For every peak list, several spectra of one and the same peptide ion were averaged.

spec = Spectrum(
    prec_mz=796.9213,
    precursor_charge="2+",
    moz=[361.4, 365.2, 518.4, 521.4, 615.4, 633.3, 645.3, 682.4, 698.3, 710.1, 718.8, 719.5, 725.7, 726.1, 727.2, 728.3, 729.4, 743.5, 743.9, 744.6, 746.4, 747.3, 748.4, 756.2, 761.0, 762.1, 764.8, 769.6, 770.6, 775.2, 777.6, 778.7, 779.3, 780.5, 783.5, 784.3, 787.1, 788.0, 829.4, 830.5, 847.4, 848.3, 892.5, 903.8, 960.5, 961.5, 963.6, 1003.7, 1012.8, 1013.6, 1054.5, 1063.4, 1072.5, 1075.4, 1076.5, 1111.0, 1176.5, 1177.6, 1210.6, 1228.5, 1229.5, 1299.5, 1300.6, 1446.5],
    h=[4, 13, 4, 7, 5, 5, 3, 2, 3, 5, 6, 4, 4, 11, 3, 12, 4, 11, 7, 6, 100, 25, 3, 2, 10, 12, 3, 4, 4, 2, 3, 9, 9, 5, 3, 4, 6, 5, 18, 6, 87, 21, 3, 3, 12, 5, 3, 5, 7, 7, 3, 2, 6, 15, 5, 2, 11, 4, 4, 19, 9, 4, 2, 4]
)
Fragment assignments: 365.2 -> y_3 +AM(+15.99)K, 746.4 -> y_7, 847.4 -> y_8 +T, 960.5 -> y_9 +I, 1075.4 -> y_10 +D, 1176.5 -> y_11 +T, 645.3 -> y_12^2 +L, 718.8 -> y_13^2 +F, 518.4 -> b_5, 633.3 -> b_6 +D, 1072.5 -> b_10, 1228.5 -> b_12 +GV, 615.4 -> b_6-H2O, 1054.5 -> b_10-H2O, 1210.6 -> b_12-H2O, 728.3 -> b_7-H2O or y_7-H2O, 829.4 -> b_8-H2O or y_8-H2O, 747.3 -> y_7 M+1, 848.3 -> y_8 M+1, 961.5 -> y_9 M+1, 1076.5 -> y_10 M+1, 1177.6 -> y_11 M+1, 1229.5 -> b_12 M+1
Possible peptides: {"GVFLTDITPQGVAM(+15.99)K": "near certain"}
Modified residues: oxidation on M14 | Molecular formula: C71H117N17O22S | Bonds covered: 9 of 14

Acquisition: Species of origin: Rattus norvegicus. Ion dissociation was performed by CID. MS2 resolution: low (0.5 m/z tolerance).